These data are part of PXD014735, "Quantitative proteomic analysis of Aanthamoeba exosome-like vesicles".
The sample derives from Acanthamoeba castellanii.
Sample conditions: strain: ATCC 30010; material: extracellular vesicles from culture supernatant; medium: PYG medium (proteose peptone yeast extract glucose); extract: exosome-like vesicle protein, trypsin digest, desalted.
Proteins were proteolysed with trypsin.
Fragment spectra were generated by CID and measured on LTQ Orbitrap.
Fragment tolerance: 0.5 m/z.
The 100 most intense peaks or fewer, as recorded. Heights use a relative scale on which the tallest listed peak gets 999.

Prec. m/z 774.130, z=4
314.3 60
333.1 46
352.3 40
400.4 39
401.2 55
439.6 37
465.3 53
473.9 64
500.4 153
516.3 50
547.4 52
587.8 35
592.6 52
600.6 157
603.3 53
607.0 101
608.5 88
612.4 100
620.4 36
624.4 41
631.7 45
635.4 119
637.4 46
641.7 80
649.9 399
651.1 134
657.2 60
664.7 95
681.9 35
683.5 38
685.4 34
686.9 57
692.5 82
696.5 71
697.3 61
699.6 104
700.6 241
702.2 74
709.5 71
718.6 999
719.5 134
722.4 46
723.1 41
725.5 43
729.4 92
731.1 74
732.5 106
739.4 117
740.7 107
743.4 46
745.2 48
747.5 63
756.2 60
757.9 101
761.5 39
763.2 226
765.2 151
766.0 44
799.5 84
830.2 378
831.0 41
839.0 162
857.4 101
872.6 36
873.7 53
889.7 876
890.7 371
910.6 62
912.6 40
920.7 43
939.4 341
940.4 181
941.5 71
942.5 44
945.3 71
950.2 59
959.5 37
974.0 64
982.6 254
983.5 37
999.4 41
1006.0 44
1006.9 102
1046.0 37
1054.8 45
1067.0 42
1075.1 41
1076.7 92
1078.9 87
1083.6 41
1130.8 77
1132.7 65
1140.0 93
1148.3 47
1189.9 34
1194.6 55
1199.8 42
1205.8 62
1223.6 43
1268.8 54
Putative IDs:
* QTGINSVVEAMSVTQIPDFHSGIQDTYR	99%
Formula: C133H209N37O46S; Monoisotopic mass: 3092.4873 Da; Explained intensity: 39%; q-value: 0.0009; Protein match: linoleate 8R-lipoxygenase (ACA1_097600, L8GJT1); Location: 473-500; Taxon: Acanthamoeba castellanii
What each peak is: 500.4 b10 2+ | 612.4 y10 2+ | 700.6 b14-H2O 2+ or b7 | 718.6 y12 2+ | 799.5 b8 | 830.2 b16 2+ | 839.0 y14 2+ | 889.7 y15 2+ | 939.4 y8 | 940.4 y8 isotope | 982.6 y17 2+ | 999.4 b10 | 1076.7 y9 | 1083.6 y19 2+ | 1223.6 y10